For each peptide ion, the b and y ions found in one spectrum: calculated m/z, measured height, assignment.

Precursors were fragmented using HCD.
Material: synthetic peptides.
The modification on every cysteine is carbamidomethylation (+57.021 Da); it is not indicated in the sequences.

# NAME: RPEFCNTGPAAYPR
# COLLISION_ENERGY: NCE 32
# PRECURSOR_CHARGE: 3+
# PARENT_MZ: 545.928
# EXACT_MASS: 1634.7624
ProductMz,Height,ion
962.415,23,b8
905.393,5,b7
832.431,6,y8
804.346,24,b6
731.383,46,y7
690.303,22,b5
674.362,100,y6
577.309,46,y5
565.756,1,b10^2
530.272,22,b4
506.272,44,y4
481.711,3,b8^2
453.200,10,b7^2
435.235,22,y3
402.677,2,b6^2
383.204,12,b3
366.195,3,y7^2
345.655,3,b5^2
337.685,48,y6^2
272.172,13,y2
254.161,12,b2
175.119,9,y1

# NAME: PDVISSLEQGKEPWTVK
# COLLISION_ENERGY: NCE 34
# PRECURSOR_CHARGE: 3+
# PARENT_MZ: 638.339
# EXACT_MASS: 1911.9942
ProductMz,Height,ion
1488.769,5,y13
1401.737,3,y12
1314.705,2,y11
1283.648,1,b12
1201.621,10,y10
1072.579,10,y9
944.520,23,y8
908.478,9,y16^2
887.499,5,y7
850.965,8,y15^2
841.430,4,b8
801.430,17,y14^2
759.404,11,y6
744.888,28,y13^2
712.388,2,b7
701.372,10,y12^2
657.856,5,y11^2
642.328,2,b12^2
630.361,43,y5
601.314,4,y10^2
599.304,5,b6
536.793,3,y9^2
533.308,4,y4
512.271,5,b5
472.764,2,y8^2
425.239,8,b4
347.229,14,y3
312.155,57,b3
246.181,14,y2
213.087,100,b2
147.113,22,y1

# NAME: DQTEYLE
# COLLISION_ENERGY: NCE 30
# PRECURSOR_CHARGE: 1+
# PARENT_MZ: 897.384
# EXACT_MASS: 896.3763
ProductMz,Height,ion
637.246,26,b5
474.183,59,b4
424.208,11,y3
345.140,37,b3
261.145,26,y2
244.093,100,b2
148.060,8,y1

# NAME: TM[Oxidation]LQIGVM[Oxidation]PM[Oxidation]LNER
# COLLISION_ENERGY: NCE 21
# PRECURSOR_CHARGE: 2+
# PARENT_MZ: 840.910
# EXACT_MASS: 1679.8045
ProductMz,Height,ion
1506.700,3,b13
1432.729,11,y12
1377.657,2,b12
1319.645,14,y11
1263.615,4,b11
1191.586,38,y10
1150.531,2,b10
1078.502,100,y9
1021.481,13,y8
922.412,49,y7
906.442,38,b8
790.386,2,y13^2
775.377,88,y6
759.407,30,b7
716.868,33,y12^2
678.324,1,y5
660.339,17,b6
603.317,71,b5
596.297,4,y10^2
531.289,6,y4
490.233,60,b4
418.204,14,y3
362.174,27,b3
304.162,6,y2
249.090,37,b2
175.119,6,y1

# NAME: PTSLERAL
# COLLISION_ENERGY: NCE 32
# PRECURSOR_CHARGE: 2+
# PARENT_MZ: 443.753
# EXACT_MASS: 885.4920
ProductMz,Height,ion
789.446,100,y7
755.405,2,b7
688.399,93,y6
601.367,14,y5
488.283,12,y4
378.206,2,b7^2
359.240,7,y3
342.687,2,b6^2
286.140,2,b3
199.108,14,b2
132.102,2,y1

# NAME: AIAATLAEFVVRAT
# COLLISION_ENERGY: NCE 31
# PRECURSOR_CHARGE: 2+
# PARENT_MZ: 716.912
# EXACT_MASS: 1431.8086
ProductMz,Height,ion
1248.695,25,y12
1177.658,23,y11
1106.620,42,y10
1005.573,45,y9
892.489,100,y8
821.452,44,y7
692.409,32,y6
545.341,18,y5
541.334,11,b6
446.272,18,y4
428.250,23,b5
347.204,26,y3
327.203,13,b4
256.166,53,b3
185.128,39,b2
120.066,9,y1

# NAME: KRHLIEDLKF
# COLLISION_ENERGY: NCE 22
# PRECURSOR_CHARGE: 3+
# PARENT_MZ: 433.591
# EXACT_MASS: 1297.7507
ProductMz,Height,ion
1005.584,16,b8
892.500,12,b7
764.419,10,y6
651.335,33,y5
648.430,4,b5
585.835,2,y9^2
567.343,75,b9^2
535.346,8,b4
522.292,6,y4
503.296,57,b8^2
446.754,100,b7^2
407.265,29,y3
389.240,10,b6^2
382.713,2,y6^2
324.719,39,b5^2
294.181,8,y2
285.203,4,b2
268.177,12,b4^2
211.635,2,b3^2
166.086,63,y1

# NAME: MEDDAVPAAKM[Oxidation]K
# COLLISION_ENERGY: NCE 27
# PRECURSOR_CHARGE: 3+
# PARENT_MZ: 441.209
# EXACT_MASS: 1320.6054
ProductMz,Height,ion
831.476,1,y8
760.439,4,y7
661.370,100,y6
595.790,18,y11^2
564.317,12,y5
562.181,23,b5
531.268,18,y10^2
493.280,9,y4
491.144,7,b4
473.755,3,y9^2
422.243,3,y3
416.241,3,y8^2
380.723,3,y7^2
376.117,4,b3
331.189,68,y6^2
294.148,5,y2
261.090,16,b2
147.113,2,y1

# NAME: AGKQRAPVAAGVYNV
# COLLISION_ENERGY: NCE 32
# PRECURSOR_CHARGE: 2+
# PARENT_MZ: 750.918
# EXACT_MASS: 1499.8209
ProductMz,Height,ion
1269.706,20,b13
1244.675,3,y12
1116.616,4,y11
1106.643,60,b12
1007.574,35,b11
950.553,29,b10
889.478,2,y9
879.516,30,b9
808.479,27,b8
709.410,3,b7
692.378,19,b14^2
686.888,1,y13^2
635.357,25,b13^2
622.320,2,y6
612.358,18,b6
553.825,96,b12^2
551.282,2,y5
541.320,13,b5
504.291,100,b11^2
494.261,1,y4
475.780,18,b10^2
440.262,17,b9^2
404.743,7,b8^2
395.193,30,y3
385.219,4,b4
257.161,3,b3
232.129,43,y2
129.066,2,b2
118.086,2,y1

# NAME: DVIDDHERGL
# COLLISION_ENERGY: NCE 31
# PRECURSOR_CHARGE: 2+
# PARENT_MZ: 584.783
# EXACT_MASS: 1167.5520
ProductMz,Height,ion
954.464,65,y8
841.380,100,y7
824.342,6,b7
726.353,38,y6
695.299,3,b6
611.326,40,y5
527.270,9,y9^2
519.236,4,b9^2
490.725,4,b8^2
477.736,74,y8^2
474.267,16,y4
421.194,31,y7^2
363.680,16,y6^2
345.224,11,y3
328.187,4,b3
306.167,8,y5^2
215.103,42,b2

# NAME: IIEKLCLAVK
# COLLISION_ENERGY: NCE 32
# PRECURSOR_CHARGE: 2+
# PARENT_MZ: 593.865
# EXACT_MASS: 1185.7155
ProductMz,Height,ion
1073.639,13,y9
1040.617,5,b9
960.555,100,y8
941.549,16,b8
831.512,40,y7
757.428,8,b6
703.417,46,y6
597.397,4,b5
590.333,23,y5
537.323,40,y9^2
484.313,4,b4
480.781,26,y8^2
471.278,3,b8^2
430.302,5,y4
416.260,15,y7^2
356.218,9,b3
317.218,10,y3
246.181,17,y2
227.175,44,b2
147.113,62,y1